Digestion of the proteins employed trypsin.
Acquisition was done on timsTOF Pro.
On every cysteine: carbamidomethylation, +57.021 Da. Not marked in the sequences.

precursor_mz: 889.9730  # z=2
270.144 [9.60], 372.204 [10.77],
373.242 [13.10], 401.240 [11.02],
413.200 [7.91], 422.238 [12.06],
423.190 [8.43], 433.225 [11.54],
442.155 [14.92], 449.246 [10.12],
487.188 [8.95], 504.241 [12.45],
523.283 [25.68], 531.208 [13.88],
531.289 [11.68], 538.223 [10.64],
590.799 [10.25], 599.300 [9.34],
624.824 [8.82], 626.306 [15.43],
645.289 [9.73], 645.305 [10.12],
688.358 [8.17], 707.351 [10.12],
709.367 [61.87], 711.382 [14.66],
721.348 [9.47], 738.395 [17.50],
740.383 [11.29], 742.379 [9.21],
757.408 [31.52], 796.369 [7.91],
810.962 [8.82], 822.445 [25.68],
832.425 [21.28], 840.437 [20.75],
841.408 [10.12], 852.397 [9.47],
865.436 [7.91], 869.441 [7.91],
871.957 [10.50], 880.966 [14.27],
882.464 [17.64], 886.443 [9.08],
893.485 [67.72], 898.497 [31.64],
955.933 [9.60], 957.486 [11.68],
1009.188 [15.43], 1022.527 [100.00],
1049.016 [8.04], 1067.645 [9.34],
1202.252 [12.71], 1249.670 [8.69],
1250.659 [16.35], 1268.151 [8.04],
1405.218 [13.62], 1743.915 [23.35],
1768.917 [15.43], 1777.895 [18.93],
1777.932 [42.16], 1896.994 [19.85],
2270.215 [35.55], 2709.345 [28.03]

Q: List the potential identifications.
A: VSTLENIEAIWTQFK
Probability: 0.99
Other candidates: none

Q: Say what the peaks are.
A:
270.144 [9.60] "b_3-H2O", 372.204 [10.77] "n/a",
373.242 [13.10] "a_4", 401.240 [11.02] "b_4",
413.200 [7.91] "n/a", 422.238 [12.06] "y_3",
423.190 [8.43] "n/a", 433.225 [11.54] "n/a",
442.155 [14.92] "n/a", 449.246 [10.12] "n/a",
487.188 [8.95] "n/a", 504.241 [12.45] "n/a",
523.283 [25.68] "y_4", 531.208 [13.88] "n/a",
531.289 [11.68] "n/a", 538.223 [10.64] "n/a",
590.799 [10.25] "n/a", 599.300 [9.34] "n/a",
624.824 [8.82] "n/a", 626.306 [15.43] "b_6-H2O",
645.289 [9.73] "n/a", 645.305 [10.12] "n/a",
688.358 [8.17] "n/a", 707.351 [10.12] "n/a",
709.367 [61.87] "y_5", 711.382 [14.66] "n/a",
721.348 [9.47] "n/a", 738.395 [17.50] "n/a",
740.383 [11.29] "b_7-NH3", 742.379 [9.21] "n/a",
757.408 [31.52] "b_7", 796.369 [7.91] "n/a",
810.962 [8.82] "n/a", 822.445 [25.68] "y_6",
832.425 [21.28] "n/a", 840.437 [20.75] "y_14 2+",
841.408 [10.12] "n/a", 852.397 [9.47] "n/a",
865.436 [7.91] "n/a", 869.441 [7.91] "b_8-NH3",
871.957 [10.50] "n/a", 880.966 [14.27] "prec-H2O 2+",
882.464 [17.64] "n/a", 886.443 [9.08] "b_8",
893.485 [67.72] "y_7", 898.497 [31.64] "n/a",
955.933 [9.60] "n/a", 957.486 [11.68] "b_9",
1009.188 [15.43] "n/a", 1022.527 [100.00] "y_8",
1049.016 [8.04] "n/a", 1067.645 [9.34] "n/a",
1202.252 [12.71] "n/a", 1249.670 [8.69] "y_10",
1250.659 [16.35] "n/a", 1268.151 [8.04] "n/a",
1405.218 [13.62] "n/a", 1743.915 [23.35] "n/a",
1768.917 [15.43] "n/a", 1777.895 [18.93] "n/a",
1777.932 [42.16] "n/a", 1896.994 [19.85] "n/a",
2270.215 [35.55] "n/a", 2709.345 [28.03] "n/a"

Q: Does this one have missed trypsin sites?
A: No missed sites.

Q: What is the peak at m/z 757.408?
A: The m/z 757.408 peak is b_7, meaning the first 7 residues (VSTLENI), charge 1+.

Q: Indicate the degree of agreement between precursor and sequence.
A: Referenced to the computed m/z of 889.9698, the error is +3.6 ppm.

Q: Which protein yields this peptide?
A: Vitellogenin 2 (LOC109046983, A0A8C1RVD0, Cyprinus carpio), residues 342 to 356; it is shared, with other genes numbering 8.